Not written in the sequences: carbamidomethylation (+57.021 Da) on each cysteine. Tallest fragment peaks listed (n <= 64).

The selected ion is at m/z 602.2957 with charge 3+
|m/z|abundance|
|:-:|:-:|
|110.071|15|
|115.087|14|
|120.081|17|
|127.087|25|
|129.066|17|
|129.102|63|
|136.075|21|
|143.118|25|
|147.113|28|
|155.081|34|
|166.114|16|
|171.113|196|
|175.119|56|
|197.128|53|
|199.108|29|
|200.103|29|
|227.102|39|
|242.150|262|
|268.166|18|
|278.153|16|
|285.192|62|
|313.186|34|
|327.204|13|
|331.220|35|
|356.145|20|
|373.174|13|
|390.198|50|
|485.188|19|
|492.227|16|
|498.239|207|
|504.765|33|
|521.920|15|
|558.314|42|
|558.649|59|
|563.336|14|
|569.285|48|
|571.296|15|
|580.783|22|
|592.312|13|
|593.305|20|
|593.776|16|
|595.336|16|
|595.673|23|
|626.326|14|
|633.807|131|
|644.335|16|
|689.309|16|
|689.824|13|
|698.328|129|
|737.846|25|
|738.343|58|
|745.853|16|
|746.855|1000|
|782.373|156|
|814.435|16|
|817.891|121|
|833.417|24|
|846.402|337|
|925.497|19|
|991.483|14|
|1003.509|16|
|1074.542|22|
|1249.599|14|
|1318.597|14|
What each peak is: 746.855 y13++, 846.402 y16++, 242.150 b3+, 171.113 b2+, 782.373 y14++, 633.807 y11++, 698.328 y12++, 817.891 y15++, 285.192 a4+, 738.343 y13-NH3++, 175.119 y1+, 569.285 y10++, 227.102 internal PE, 331.220 y2+, 313.186 b4+, 504.765 y9++, 200.103 internal GAA, 199.108 internal PE-CO, 737.846 y13-H2O++, 143.118 a2+, 136.075 imm(Y), 356.145 internal PEE, 485.188 internal PEEE, 129.066 internal GA, 166.114 y2++, 521.920 y14+++, 571.296 y5-NH3+
Possible peptides:
1. LGAAPEEESAYVAGERR 99%
Error: -5.5 ppm
Protein: NSFL1 cofactor p47 (Nsfl1c, Q9CZ44)
Observed mass: 1803.865 Da

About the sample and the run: Species in the dataset: Homo sapiens and Mus musculus. The study asks what sacsin, the protein lost in the neurodegenerative ataxia ARSACS, does in neurons. Endogenous sacsin was immunoprecipitated from SH-SY5Y cells differentiated into neurons, with SACS knockout cells as the negative control, to find its interactors. Label-free proteomics compared cerebella of 5-month-old Sacs knockout and wild-type mice (3 each, each injected twice). Sample details: strain: C57BL/6; material: cerebellum; genotype: Sacs knockout; extract: whole tissue lysate (8 M urea); method: Orbitrap Exploris 480. Protein digestion was performed with trypsin. Note that fragmentation was by HCD.